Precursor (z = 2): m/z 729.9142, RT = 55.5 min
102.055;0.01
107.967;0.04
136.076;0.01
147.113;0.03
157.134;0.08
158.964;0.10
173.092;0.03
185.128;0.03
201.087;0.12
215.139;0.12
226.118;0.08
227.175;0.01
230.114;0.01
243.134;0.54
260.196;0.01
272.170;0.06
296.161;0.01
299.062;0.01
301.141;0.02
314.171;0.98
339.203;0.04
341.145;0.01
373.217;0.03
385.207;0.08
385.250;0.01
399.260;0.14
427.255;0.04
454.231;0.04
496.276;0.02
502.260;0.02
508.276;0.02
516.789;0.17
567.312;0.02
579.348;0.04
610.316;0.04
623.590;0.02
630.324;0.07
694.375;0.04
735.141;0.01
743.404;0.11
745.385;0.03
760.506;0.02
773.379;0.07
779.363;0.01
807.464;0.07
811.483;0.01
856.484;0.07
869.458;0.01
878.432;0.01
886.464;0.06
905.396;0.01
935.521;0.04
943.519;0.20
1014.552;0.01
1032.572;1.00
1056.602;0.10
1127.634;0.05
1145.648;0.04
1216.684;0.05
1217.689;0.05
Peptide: IEAIPQIDK(+27.99)YLK, probability 0.90
Mods: formylation on K9 | Precursor mass error: +0.6 ppm | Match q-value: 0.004 | Source protein: Glutathione S-transferase class-mu 26 kDa isozyme (P08515) | Residues whose order the peaks leave open: I1-E2, K9-Y10
Interpreted peaks: 147.113 y1 +K | 260.196 y2 +L | 579.348 y4 +K(+27.99)Y | 694.375 y5 +D | 807.464 y6 +I | 935.521 y7 +Q | 1032.572 y8 +P | 516.789 y8(2+) | 1145.648 y9 +I | 1216.684 y10 +A | 243.134 b2 +IE | 314.171 b3 +A | 427.255 b4 +I | 1014.552 y8-H2O | 508.276 y8-NH3(2+) | 296.161 b3-H2O | 215.139 a2 | 399.260 a4 | 157.134 int. AI-CO | 173.092 int. EA-CO | 185.128 int. AI | 201.087 int. EA | 226.118 int. PQ | 339.203 int. IPQ | 385.207 int. IDK(+27.99) | 454.231 int. PQID | 610.316 int. PQIDK(+27.99) | 773.379 int. PQIDK(+27.99)Y | 102.055 imm E | 136.076 imm Y | 1217.689 y10 iso1

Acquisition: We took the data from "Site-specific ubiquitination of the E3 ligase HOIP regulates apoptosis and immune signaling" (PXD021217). This sample is of Homo sapiens origin. Sample conditions: strain: HEK293T; material: cells; extract: GST-linear TUBE pulldown, in-gel tryptic digest. Proteins were subjected to digestion with trypsin. Instrument and fragmentation method: Q Exactive, HCD.